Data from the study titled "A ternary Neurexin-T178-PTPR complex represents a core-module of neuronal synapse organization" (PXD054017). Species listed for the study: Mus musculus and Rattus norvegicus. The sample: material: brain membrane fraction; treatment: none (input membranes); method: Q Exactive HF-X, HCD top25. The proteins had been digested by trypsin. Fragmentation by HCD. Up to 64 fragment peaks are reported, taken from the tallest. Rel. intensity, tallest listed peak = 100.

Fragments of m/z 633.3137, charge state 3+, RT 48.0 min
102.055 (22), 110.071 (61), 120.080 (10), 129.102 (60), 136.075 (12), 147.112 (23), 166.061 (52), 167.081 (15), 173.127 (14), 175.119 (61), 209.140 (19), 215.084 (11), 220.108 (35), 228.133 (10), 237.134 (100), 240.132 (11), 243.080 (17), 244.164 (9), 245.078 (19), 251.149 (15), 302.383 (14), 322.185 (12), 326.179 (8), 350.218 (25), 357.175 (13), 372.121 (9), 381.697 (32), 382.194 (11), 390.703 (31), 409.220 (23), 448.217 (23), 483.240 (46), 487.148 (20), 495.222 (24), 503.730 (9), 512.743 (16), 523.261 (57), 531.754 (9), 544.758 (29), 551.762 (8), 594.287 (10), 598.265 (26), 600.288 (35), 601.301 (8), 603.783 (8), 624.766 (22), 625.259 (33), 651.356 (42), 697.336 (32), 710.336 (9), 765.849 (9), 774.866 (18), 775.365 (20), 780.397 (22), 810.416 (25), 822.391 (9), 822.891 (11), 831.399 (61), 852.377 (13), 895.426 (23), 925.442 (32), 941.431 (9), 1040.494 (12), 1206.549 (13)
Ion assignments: 175.119 = y_1 +R, 483.240 = y_4 +GNH, 598.265 = y_5 +D, 697.336 = y_6 +V, 810.416 = y_7 +I, 925.442 = y_8 +D, 531.754 = y_9++ +H, 1206.549 = y_11 +GS, 603.783 = y_11++, 710.336 = y_13++ +NV, 774.866 = y_14++ +E, 831.399 = y_15++ +L, 600.288 = y_16+++ +H, 237.134 = b_2 +VH, 350.218 = b_3 +L, 240.132 = b_4++ +E, 544.758 = b_10++, 601.301 = b_11++ +I, 765.849 = y_14-H2O++, 822.391 = y_15-H2O++, 822.891 = y_15-NH3++, 209.140 = a_2, 251.149 = internal-HL, 357.175 = internal-LEN, 102.055 = immonium E, 110.071 = immonium H, 775.365 = y_14++ isotope
Top candidate: VHLENVGSHDIVDGNHR (confidence 99%)
Modified residues: none
Precursor mass error: +0.1 ppm
Cleavages seen: 12 of 16
Order taken from the database: N5-V6, G7-S8, G14-H16